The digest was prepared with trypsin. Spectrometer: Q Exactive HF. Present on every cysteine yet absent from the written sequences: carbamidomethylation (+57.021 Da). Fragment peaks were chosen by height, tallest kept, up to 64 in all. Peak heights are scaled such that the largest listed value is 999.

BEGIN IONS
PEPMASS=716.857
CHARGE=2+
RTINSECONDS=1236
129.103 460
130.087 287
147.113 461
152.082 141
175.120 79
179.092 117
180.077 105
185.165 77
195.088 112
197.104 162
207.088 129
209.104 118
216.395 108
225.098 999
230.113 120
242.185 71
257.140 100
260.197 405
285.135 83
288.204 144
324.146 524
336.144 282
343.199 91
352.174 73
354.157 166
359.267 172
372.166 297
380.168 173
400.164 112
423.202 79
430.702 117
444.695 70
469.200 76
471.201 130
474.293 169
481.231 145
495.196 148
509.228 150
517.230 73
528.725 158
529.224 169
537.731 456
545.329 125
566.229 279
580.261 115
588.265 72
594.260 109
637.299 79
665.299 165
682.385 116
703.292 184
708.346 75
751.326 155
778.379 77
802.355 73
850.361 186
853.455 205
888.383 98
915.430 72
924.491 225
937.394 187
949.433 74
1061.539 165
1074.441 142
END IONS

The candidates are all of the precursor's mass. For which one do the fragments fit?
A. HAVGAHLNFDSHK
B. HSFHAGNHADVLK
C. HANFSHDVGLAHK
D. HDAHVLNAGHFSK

B, peptide HSFHAGNHADVLK. The b and y ions that match come to 2 for A, 18 for B, 2 for C and 2 for D.

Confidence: 99%
Assigned peaks:
129.10  y_1-H2O
130.09  y_1-NH3
147.11  y_1
197.10  a_2
207.09  b_2-H2O
209.10  internal HA
225.10  b_2
242.19  y_2-H2O
257.14  internal FH-CO
260.20  y_2
285.14  internal FH
354.16  b_3-H2O
359.27  y_3
372.17  b_3
380.17  internal HAGN
444.70  b_8++
474.29  y_4
481.23  a_4
509.23  b_4
528.73  b_10-H2O++
529.22  b_10-H2O++ isotope
537.73  b_10++
545.33  y_5
580.26  b_5
682.39  y_6
708.35  precursor-NH3++
751.33  b_7
853.46  y_8
888.38  b_8
924.49  y_9
1061.54  y_10
1074.44  b_10